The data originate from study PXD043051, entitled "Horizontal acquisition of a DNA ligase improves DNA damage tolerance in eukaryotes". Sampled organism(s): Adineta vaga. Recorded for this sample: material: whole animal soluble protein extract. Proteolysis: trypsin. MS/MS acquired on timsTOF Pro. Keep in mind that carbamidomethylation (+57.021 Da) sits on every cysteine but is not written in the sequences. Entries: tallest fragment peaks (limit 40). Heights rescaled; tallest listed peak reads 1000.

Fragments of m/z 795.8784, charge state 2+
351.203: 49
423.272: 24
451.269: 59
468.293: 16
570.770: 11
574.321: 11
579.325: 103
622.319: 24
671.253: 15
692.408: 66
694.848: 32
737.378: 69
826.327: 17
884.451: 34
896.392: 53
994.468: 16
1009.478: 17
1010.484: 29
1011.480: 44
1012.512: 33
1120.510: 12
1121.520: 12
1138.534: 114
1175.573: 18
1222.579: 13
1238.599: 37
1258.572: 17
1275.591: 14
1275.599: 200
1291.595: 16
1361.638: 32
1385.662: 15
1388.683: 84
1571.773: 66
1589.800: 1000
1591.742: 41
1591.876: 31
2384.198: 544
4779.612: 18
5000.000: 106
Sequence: TQADYQFYNAELK
How sure: highly likely, 90%
Modifications: none | Theoretical neutral mass: 1589.7362 Da | Precursor mass error: +3.8 ppm | Share of listed intensity explained: 6% | Bond coverage: 6 of 12 | Order not fixed by the main ion series: T1-Q2, A3-D4, N9-K13
Fragment matches: 574.32 y5, 737.38 y6, 884.45 y7, 1012.51 y8, 1175.57 y9, 1361.64 y11